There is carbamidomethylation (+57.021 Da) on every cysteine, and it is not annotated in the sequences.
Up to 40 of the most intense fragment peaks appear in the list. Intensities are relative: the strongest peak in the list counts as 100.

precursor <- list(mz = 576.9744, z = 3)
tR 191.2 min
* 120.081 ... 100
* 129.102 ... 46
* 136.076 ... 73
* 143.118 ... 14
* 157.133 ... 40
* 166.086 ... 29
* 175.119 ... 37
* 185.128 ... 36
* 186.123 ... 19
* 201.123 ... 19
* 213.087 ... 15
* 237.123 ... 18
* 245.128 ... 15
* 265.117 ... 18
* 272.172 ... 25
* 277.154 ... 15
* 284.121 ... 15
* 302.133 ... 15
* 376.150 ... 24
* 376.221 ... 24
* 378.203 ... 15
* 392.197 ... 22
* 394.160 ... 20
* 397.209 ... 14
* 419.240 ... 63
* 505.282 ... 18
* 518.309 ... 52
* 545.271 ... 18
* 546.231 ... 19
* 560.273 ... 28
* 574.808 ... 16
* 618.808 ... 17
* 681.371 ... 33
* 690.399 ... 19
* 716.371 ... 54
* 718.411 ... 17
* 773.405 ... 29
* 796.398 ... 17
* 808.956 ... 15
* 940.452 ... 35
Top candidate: GKPFFLVGSDYVFPR
Confidence in the match: 99%
Not ruled out: none
Elemental formula: C85H121N19O20; Monoisotopic mass: 1727.9035 Da; Bonds covered: 9 of 14; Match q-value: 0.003
Fragment annotation:
175.119,y1 +R
272.172,y2 +P
419.240,y3 +F
518.309,y4 +V
681.371,y5 +Y
796.398,y6 +D
940.452,y8 +GS
186.123,b2 +GK
690.399,b6
245.128,internal-PF
392.197,internal-PFF
505.282,internal-PFFL
120.081,immonium F
136.076,immonium Y

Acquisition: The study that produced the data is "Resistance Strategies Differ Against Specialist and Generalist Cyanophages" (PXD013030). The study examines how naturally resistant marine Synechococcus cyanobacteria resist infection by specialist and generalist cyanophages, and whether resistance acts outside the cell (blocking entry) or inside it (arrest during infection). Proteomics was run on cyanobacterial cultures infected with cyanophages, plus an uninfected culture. Recorded for this sample: organism: Synechococcus; treatment: cyanophage infection. Peptides were produced with trypsin as the protease. MS/MS on Q Exactive, fragmentation by HCD.